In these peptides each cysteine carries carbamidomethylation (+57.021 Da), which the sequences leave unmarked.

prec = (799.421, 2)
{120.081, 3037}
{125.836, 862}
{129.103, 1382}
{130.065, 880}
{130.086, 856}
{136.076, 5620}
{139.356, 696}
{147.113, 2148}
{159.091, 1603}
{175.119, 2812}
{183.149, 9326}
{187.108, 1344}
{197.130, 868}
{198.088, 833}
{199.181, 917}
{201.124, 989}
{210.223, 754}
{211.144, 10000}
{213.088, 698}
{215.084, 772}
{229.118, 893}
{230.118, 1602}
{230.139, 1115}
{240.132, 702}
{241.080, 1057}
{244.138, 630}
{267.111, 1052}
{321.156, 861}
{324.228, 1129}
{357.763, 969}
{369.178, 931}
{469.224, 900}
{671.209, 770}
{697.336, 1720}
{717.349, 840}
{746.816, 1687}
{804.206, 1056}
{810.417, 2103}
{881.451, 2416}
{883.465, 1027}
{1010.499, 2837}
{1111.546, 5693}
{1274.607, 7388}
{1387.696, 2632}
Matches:
1) LPIYTEAIVEMYR 99%
Modifications: none
Chemical formula: C74H116N16O21S
Theoretical neutral mass: 1596.8222 Da
Explained intensity: 65%
Bonds covered: 9 of 12
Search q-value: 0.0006
From protein: Myosin-14 (MYH14, Q7Z406)
Residues: 151-163
Taxon: Homo sapiens
Residues whose order the peaks leave open: L1-P2, V9-E10, M11-Y12
Assignments: y1 (175.119); y3 (469.224); y5 (697.336); y6 (810.417); y7 (881.451); y8 (1010.499); y9 (1111.546); y10 (1274.607); y11 (1387.696); b2 (211.144); b3 (324.228); y2-NH3 (321.156); a2 (183.149); int(VE-CO) (201.124); int(VE) (229.118); Y immonium (136.076)

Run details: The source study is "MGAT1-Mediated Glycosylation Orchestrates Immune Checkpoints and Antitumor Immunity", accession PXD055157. Taxonomy: Homo sapiens. Experimental condition: strain: MDA-MB-468; material: cell lysate; extract: anti-Flag immunopurification, on-bead digest. The proteins were cleaved with trypsin. The spectra come from Q Exactive Plus, and fragmentation was by HCD.